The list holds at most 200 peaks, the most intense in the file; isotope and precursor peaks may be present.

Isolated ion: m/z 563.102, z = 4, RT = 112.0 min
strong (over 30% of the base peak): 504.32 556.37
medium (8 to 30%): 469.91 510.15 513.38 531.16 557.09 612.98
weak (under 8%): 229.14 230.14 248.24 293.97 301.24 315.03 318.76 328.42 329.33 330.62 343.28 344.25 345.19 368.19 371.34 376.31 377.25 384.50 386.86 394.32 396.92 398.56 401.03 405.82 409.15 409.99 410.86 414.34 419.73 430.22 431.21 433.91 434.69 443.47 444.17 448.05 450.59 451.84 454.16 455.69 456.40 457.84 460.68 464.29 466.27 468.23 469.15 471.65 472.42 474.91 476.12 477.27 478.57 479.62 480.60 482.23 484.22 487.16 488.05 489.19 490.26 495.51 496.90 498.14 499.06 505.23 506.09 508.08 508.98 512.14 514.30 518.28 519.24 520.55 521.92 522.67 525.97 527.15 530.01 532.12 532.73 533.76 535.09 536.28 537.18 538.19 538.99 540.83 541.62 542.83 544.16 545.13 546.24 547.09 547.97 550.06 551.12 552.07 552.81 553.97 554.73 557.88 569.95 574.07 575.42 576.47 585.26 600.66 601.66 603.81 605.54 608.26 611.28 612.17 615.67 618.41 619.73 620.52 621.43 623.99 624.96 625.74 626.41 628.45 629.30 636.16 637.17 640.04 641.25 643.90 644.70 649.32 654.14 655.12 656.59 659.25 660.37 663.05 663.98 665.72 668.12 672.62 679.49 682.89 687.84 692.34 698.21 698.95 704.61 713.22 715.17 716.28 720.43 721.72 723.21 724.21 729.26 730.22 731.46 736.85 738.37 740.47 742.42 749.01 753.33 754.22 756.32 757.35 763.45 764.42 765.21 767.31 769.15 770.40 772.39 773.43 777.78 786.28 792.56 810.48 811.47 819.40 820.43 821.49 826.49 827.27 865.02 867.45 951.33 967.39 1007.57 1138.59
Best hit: (tmt)-VHSTVGQSLPAPLK(tmt)K(tmt)
P(correct): 0.99
Mods: a TMT 6/10/11-plex tag on the N-terminus, a TMT 6/10/11-plex tag on K14 and a TMT 6/10/11-plex tag on K15
Elemental formula: C94[13C]12H180N23[15N]3O26
Theoretical neutral mass: 2248.3876 Da
Cleavages seen: 6 of 14
Protein: Glucokinase regulatory protein (Gckr, Q07071)
Protein positions: 437-451
Measured neutral mass: 2248.379 Da
Termini: one end was not made by the enzyme
Fragment matches:
m/z 472.42: y4++
m/z 556.37: y6++ +PA
m/z 612.98: y7++ +L
m/z 656.59: y8++ +S
m/z 720.43: y9++ +Q
m/z 749.01: y10++ +G
m/z 753.33: b5
m/z 377.25: b5++
m/z 405.82: b6++ +G
m/z 469.91: b7++ +Q
m/z 513.38: b8++ +S
m/z 569.95: b9++ +L
m/z 504.32: b8-H2O++
m/z 754.22: b5 iso1

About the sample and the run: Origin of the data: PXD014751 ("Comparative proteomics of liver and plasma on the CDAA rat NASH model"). Sample organism: Rattus norvegicus. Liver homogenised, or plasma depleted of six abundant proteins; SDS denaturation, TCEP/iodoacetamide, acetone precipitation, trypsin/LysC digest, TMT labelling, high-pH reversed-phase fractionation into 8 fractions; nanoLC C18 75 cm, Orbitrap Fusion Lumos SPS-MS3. Experimental condition: strain: Han Wistar (RjHan:WI); time: 12 weeks on diet; diet: CDAA and CSAA animals mixed in one TMT plex. The digest was prepared with trypsin. Which instrument and fragmentation? Orbitrap Fusion Lumos and CID. MS2 resolution: low (0.5 m/z tolerance).